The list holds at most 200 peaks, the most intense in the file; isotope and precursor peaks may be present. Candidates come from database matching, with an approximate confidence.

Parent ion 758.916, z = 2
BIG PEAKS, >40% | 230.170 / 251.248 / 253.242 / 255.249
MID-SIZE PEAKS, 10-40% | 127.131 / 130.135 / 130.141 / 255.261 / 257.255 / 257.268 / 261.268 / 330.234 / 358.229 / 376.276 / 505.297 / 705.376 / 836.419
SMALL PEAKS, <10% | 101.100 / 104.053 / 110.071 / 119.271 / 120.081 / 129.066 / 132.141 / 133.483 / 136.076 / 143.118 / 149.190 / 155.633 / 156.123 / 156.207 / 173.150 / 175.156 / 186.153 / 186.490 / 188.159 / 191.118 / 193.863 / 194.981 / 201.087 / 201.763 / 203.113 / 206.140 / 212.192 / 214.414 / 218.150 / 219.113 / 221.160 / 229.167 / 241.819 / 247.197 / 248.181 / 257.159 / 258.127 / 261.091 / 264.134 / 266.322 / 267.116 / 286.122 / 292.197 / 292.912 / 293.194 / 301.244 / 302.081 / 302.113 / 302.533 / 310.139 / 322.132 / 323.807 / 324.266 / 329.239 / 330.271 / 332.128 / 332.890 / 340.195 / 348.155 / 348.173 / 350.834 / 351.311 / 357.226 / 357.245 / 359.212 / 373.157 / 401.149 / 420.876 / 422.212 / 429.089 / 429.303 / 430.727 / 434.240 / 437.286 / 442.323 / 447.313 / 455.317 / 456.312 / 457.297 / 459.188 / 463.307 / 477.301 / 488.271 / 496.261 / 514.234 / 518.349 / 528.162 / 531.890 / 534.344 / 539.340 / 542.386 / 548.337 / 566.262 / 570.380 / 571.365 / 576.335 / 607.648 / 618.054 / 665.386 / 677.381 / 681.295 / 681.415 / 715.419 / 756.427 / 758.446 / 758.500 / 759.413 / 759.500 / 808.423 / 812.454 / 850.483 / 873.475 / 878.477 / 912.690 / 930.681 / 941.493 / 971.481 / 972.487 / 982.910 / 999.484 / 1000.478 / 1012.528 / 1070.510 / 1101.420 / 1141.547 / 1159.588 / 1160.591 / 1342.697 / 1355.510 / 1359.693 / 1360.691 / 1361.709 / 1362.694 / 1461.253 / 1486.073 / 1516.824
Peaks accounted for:
* 376.276 = y1
* 447.313 = y2
* 518.349 = y3
* 681.415 = y4
* 812.454 = y5
* 941.493 = y6
* 1012.528 = y7
* 1159.588 = y8
* 358.229 = b1
* 505.297 = b2
* 576.335 = b3
* 705.376 = b4
* 836.419 = b5
* 999.484 = b6
* 1070.510 = b7
* 1141.547 = b8
* 429.303 = y2-H2O
* 488.271 = b2-NH3
* 330.234 = a1
* 477.301 = a2
* 548.337 = a3
* 677.381 = a4
* 808.423 = a5
* 971.481 = a6
* 1516.824 = p
* 332.128 = int. AEM
* 348.155 = int. FAE
* 104.053 = imm M
* 120.081 = imm F
* 136.076 = imm Y
* 230.170 = intact tag
* 127.131 = tag reporter
* 130.135 = tag reporter
* 130.141 = tag reporter
* 972.487 = a6+i
* 1160.591 = y8+i
Potential peptides: {"[+229.1629]-QFAEMYAAK[+229.1629]": "99%"}
Mods: a TMT 6/10/11-plex tag on the N-terminus and a TMT 6/10/11-plex tag on K9; Elemental formula: C64[13C]8H111N13[15N]2O18S; Monoisotopic mass: 1515.8161 Da; Intensity explained: 37%; Measured neutral mass: 1515.817 Da

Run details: Organism of origin: Cyprinodon variegatus. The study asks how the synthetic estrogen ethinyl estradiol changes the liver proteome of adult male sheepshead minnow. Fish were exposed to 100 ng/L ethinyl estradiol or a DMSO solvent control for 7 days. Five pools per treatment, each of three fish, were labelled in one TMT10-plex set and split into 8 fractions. Proteins were cut into peptides with trypsin. Data were collected on LTQ Orbitrap Elite.